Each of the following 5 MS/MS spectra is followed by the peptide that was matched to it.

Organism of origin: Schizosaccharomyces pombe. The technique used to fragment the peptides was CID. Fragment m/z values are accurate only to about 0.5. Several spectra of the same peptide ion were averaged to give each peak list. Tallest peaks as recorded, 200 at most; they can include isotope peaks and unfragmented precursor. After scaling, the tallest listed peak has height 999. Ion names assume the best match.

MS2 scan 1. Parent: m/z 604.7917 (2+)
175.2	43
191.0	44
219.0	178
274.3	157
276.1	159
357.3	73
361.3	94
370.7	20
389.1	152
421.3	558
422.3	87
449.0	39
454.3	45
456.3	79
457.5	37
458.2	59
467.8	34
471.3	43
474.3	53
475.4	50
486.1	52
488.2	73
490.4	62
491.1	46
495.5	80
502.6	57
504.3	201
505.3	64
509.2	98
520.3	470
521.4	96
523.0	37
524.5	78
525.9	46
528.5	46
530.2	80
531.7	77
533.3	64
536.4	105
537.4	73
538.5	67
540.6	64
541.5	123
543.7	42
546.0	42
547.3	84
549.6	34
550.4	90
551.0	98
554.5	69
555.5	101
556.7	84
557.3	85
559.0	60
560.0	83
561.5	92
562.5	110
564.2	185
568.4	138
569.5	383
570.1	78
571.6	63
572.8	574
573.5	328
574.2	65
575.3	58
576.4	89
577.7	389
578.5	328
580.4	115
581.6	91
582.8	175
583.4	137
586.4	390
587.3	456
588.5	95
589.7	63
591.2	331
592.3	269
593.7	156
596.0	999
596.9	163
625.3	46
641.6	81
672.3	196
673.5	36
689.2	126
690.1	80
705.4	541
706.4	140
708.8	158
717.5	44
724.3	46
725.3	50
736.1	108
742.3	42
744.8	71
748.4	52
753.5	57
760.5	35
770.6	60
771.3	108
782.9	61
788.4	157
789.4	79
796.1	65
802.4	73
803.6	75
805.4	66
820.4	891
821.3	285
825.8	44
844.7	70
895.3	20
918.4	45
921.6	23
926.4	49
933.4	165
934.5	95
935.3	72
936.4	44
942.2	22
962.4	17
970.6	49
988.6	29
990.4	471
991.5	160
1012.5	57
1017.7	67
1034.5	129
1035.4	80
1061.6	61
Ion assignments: 175.2 -> y1, 191.0 -> a2, 219.0 -> b2, 274.3 -> y2, 276.1 -> b3, 361.3 -> a4, 389.1 -> b4, 421.3 -> y3, 422.3 -> y3 13C, 504.3 -> b5, 505.3 -> b5 13C, 520.3 -> y4, 521.4 -> y4 13C, 591.2 -> y5, 596.0 -> prec-H2O++, 672.3 -> b7-NH3, 689.2 -> b7, 705.4 -> y6, 706.4 -> y6 13C, 771.3 -> b8-NH3, 788.4 -> b8, 789.4 -> b8 13C, 802.4 -> y7-H2O, 820.4 -> y7, 821.3 -> y7 13C, 918.4 -> b9-NH3, 933.4 -> y8, 934.5 -> y8 13C, 990.4 -> y9, 991.5 -> y9 13C, 1034.5 -> b10, 1035.4 -> b10 13C, 1061.6 -> y10
Possible identities:
1. M[Oxidation]AGLDNAVM[Oxidation]VR, probability 0.99
Molecular formula: C48H85N15O17S2; Calculated mass: 1207.5689 Da; Explained intensity: 44%

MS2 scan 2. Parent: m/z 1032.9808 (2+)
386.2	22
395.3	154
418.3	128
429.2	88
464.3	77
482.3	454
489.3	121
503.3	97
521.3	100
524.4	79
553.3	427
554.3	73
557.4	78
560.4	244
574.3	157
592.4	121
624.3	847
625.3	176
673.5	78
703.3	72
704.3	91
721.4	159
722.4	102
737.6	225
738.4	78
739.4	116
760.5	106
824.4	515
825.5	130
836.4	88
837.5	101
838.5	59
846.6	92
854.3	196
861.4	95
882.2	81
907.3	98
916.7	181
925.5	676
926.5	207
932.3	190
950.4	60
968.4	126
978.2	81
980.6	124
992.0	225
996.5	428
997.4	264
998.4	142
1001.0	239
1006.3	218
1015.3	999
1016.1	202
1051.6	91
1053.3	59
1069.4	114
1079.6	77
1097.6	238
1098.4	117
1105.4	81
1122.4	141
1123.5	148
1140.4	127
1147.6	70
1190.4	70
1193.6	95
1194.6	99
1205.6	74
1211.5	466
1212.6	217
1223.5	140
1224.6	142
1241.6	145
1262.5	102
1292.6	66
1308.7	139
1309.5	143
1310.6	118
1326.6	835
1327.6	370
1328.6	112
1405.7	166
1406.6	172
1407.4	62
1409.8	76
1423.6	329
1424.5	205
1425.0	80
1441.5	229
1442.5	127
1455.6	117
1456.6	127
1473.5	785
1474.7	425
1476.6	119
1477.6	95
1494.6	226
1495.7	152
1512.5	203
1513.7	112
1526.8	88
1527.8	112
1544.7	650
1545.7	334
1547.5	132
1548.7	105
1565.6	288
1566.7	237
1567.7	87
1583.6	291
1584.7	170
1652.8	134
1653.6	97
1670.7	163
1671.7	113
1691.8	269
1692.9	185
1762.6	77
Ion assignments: 395.3 -> y3, 464.3 -> y4-H2O, 482.3 -> y4, 503.3 -> b5-H2O, 521.3 -> b5, 553.3 -> y5, 554.3 -> y5 13C, 574.3 -> b6-H2O, 592.4 -> b6, 624.3 -> y6, 625.3 -> y6 13C, 721.4 -> b7-H2O, 739.4 -> b7, 824.4 -> y8, 825.5 -> y8 13C, 836.4 -> b8-H2O, 846.6 -> y16++, 854.3 -> b8, 925.5 -> y9, 926.5 -> y9 13C, 950.4 -> b9-H2O, 968.4 -> b9, 996.5 -> y10, 997.4 -> y10 13C, 1069.4 -> b10, 1079.6 -> y11-H2O, 1097.6 -> y11, 1098.4 -> y11 13C, 1122.4 -> b11-H2O, 1123.5 -> b11-NH3, 1140.4 -> b11, 1193.6 -> y12-H2O, 1194.6 -> y12-NH3, 1211.5 -> y12, 1212.6 -> y12 13C, 1223.5 -> b12-H2O, 1224.6 -> b12-NH3, 1241.6 -> b12, 1326.6 -> y13, 1327.6 -> y13 13C, 1423.6 -> b14-H2O, 1424.5 -> b14-H2O 13C, 1473.5 -> y14, 1474.7 -> y14 13C, 1494.6 -> b15-H2O, 1544.7 -> y15, 1545.7 -> y15 13C, 1652.8 -> b17-H2O, 1670.7 -> b17, 1671.7 -> b17 13C, 1691.8 -> y16, 1692.9 -> y16 13C
Possible identities:
1. SQSAFAFDNTATSIAASTM[Oxidation]K, probability 0.99
Molecular formula: C87H137N23O33S; Calculated mass: 2063.9470 Da; Explained intensity: 59%

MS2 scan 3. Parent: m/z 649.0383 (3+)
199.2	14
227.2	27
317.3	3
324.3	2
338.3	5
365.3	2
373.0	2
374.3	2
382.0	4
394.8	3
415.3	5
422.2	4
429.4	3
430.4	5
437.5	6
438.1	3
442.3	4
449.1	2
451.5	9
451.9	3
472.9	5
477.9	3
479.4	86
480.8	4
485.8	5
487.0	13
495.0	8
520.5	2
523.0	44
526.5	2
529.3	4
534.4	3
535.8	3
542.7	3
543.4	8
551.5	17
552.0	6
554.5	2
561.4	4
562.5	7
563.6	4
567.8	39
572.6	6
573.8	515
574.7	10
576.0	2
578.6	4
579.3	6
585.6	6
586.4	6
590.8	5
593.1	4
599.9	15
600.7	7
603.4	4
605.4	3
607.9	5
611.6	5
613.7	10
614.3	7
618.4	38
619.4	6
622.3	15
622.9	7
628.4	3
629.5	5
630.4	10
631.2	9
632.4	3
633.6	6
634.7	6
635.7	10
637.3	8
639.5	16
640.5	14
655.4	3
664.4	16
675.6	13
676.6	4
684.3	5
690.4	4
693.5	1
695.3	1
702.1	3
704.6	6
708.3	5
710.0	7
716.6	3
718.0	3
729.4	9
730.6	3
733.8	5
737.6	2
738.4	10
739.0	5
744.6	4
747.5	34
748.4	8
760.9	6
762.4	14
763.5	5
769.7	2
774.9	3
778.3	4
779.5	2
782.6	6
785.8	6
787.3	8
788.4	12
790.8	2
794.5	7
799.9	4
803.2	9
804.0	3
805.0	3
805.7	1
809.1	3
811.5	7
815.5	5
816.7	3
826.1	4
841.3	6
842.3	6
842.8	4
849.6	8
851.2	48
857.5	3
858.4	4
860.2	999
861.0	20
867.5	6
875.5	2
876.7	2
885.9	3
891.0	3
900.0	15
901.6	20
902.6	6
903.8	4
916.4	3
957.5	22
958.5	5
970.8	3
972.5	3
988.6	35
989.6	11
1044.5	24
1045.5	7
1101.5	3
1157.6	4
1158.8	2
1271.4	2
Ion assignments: 227.2 -> b2, 479.4 -> y9++, 523.0 -> y10++, 573.8 -> y16+++, 618.4 -> y6, 619.4 -> y6 13C, 747.5 -> y7, 748.4 -> y7 13C, 851.2 -> y16-H2O++, 860.2 -> y16++, 901.6 -> b8, 902.6 -> b8 13C, 957.5 -> y9, 958.5 -> y9 13C, 988.6 -> b9, 989.6 -> b9 13C, 1044.5 -> y10, 1045.5 -> y10 13C
Possible identities:
1. LLPTIHILSPIEGEDAVK, probability 0.99
Molecular formula: C89H149N21O27; Calculated mass: 1944.0932 Da; Explained intensity: 71%

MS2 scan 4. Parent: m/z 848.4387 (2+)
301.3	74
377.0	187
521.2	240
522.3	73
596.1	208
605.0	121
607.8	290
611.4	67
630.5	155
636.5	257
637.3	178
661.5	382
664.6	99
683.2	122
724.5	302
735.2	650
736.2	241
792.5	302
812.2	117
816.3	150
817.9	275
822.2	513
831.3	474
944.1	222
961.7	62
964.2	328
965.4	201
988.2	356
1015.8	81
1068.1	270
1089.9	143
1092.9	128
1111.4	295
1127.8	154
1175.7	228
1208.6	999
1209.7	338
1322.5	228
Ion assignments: 377.0 -> y3, 521.2 -> y5, 522.3 -> y5 13C, 605.0 -> y11++, 661.5 -> y12++, 735.2 -> y7, 736.2 -> y7 13C, 816.3 -> b7-NH3, 964.2 -> y9, 1111.4 -> y10, 1175.7 -> b10, 1208.6 -> y11, 1209.7 -> y11 13C, 1322.5 -> y12
Possible identities:
1. LLFNPFTQVDGSTTR, probability 0.99
Molecular formula: C76H118N20O24; Calculated mass: 1694.8628 Da; Explained intensity: 47%

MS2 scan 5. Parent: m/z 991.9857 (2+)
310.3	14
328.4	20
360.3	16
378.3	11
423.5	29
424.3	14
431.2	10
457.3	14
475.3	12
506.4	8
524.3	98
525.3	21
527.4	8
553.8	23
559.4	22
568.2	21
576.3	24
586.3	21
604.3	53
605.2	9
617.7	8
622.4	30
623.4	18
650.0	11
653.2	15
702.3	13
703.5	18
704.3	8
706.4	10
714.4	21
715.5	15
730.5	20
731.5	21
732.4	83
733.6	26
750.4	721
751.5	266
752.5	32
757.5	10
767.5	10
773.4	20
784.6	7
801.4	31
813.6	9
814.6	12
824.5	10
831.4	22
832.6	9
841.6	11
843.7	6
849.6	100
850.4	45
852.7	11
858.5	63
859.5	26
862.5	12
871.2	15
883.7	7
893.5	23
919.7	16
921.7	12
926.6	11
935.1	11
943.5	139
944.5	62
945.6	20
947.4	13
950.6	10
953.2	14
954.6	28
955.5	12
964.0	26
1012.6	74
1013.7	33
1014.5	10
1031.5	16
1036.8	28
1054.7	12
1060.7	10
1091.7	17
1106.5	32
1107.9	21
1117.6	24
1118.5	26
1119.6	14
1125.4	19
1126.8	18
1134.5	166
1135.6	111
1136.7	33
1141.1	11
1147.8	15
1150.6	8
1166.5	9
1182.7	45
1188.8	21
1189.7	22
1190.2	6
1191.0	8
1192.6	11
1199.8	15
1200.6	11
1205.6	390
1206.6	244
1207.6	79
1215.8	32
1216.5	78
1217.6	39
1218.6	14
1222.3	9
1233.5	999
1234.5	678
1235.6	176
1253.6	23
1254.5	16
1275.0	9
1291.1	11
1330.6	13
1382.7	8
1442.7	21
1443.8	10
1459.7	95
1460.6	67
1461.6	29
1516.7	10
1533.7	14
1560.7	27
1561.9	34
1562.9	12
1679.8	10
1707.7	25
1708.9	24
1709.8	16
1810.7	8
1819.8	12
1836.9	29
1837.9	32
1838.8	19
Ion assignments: 423.5 -> y3, 524.3 -> y4, 525.3 -> y4 13C, 732.4 -> y6-H2O, 733.6 -> y6-H2O 13C, 750.4 -> y6, 751.5 -> y6 13C, 773.4 -> a7, 801.4 -> b7, 831.4 -> y7-H2O, 832.6 -> y7-H2O 13C, 849.6 -> y7, 850.4 -> y7 13C, 858.5 -> b8, 859.5 -> b8 13C, 943.5 -> a9, 954.6 -> b9-NH3, 955.5 -> b9-NH3 13C, 1012.6 -> y8, 1013.7 -> y8 13C, 1106.5 -> a10, 1117.6 -> b10-NH3, 1134.5 -> b10, 1135.6 -> b10 13C, 1182.7 -> y10, 1205.6 -> a11, 1215.8 -> b11-H2O, 1216.5 -> b11-NH3, 1217.6 -> b11-NH3 13C, 1233.5 -> b11, 1234.5 -> b11 13C, 1253.6 -> y11, 1254.5 -> y11 13C, 1442.7 -> b13-NH3, 1443.8 -> b13-NH3 13C, 1459.7 -> b13, 1460.6 -> b13 13C, 1560.7 -> b14, 1707.7 -> b15, 1836.9 -> b16, 1837.9 -> b16 13C
Possible identities:
1. NQAMREAGIYVPETFEK, probability 0.99
Molecular formula: C87H135N23O28S; Calculated mass: 1981.9568 Da; Explained intensity: 71%